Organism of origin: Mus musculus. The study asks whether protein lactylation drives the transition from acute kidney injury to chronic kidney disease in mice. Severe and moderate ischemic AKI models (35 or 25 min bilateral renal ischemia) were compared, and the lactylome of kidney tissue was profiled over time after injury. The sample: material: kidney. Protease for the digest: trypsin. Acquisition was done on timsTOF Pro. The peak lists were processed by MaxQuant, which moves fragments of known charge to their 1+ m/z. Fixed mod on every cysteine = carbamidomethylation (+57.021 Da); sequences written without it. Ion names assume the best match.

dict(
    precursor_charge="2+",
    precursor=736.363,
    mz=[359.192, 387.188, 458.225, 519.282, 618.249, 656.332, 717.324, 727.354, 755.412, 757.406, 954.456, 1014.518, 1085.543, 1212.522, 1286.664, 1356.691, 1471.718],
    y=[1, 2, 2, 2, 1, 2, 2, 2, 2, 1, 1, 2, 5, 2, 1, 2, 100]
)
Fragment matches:
359.192	a3
387.188	b3
458.225	b4
519.282	y5
618.249	b5
656.332	y6
717.324	b6
727.354	prec-H2O++
755.412	y7
1014.518	y9
1085.543	y10
1212.522	b11
1356.691	y12
1471.718	prec
Putative peptide: DAK[Lactyl]ACVVHGSDLK 85%
PTMs: lactylation on K3
Monoisotopic mass: 1470.7137 Da
Share of listed intensity explained: 97%
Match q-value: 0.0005
Residues whose order the peaks leave open: A2-K3, G9-D11, L12-K13